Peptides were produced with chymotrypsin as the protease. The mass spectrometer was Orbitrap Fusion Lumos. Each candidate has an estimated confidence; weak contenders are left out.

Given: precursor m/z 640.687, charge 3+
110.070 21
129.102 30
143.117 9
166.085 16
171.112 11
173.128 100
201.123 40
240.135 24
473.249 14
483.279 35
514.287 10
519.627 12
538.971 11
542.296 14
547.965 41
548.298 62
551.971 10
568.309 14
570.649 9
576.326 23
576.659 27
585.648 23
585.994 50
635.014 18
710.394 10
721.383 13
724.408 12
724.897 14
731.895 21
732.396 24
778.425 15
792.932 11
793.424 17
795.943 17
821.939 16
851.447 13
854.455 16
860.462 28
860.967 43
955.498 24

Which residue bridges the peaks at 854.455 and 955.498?
The two peaks differ by 101.043; this matches threonine (T), residue mass 101.048.

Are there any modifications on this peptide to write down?
No.

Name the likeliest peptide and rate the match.
TVEKGGKHKTGPNLHGLF
P(correct): 99%

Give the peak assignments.
imm H	110.070
internal GL-CO	143.117
y1	166.085
internal GL	171.112
a2	173.128
b2	201.123
y4	473.249
b9^2	483.279
y10^2	542.296
parent-NH3^3	635.014
b14^2	724.408
y14^2	731.895
y14^2 iso1	732.396
b15^2	792.932
y15^2	795.943
y8	854.455
y16^2	860.462
y16^2 iso1	860.967
y9	955.498